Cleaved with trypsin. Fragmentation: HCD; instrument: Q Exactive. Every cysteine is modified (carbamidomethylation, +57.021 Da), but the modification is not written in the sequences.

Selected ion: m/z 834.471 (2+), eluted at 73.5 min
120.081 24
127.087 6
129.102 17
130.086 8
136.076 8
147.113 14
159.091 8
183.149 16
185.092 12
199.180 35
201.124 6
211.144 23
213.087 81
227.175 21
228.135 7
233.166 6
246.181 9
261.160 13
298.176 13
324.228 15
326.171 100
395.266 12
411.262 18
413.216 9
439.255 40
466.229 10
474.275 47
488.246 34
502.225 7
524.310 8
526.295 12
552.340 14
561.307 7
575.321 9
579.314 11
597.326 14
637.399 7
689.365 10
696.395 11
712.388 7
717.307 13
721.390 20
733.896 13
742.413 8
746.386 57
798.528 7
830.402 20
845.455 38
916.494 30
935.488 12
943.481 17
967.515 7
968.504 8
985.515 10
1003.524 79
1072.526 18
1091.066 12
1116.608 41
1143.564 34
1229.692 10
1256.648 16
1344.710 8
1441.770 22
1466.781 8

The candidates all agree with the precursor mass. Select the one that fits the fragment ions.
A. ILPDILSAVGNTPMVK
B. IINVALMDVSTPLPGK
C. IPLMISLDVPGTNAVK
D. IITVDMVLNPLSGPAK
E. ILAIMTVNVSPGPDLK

The peptide is ILPDILSAVGNTPMVK (A). How many b and y ions does each candidate match? 18 for A, 5 for B, 5 for C, 4 for D and 4 for E.

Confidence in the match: 99%
Fragment ions:
147.113	y1 +K
246.181	y2 +V
474.275	y4 +PM
575.321	y5 +T
689.365	y6 +N
746.386	y7 +G
845.455	y8 +V
916.494	y9 +A
1003.524	y10 +S
1116.608	y11 +L
1229.692	y12 +I
1344.710	y13 +D
1441.770	y14 +P
721.390	y14^2
227.175	b2 +IL
324.228	b3 +P
439.255	b4 +D
552.340	b5 +I
129.102	y1-H2O
130.086	y1-NH3
985.515	y10-H2O
712.388	y14-H2O^2
199.180	a2
411.262	a4
183.149	internal-LP-CO
185.092	internal-PD-CO
201.124	internal-LS
211.144	internal-LP
213.087	internal-PD
228.135	internal-AVG
326.171	internal-LPD
597.326	internal-PDILSA
Apparently also in the isolation window: AMPLLAEIINDPESR [z=2] - y4 488.246, y7 830.402, y8 943.481, y9 1072.526, y10 1143.564, y11 1256.648, y13 1466.781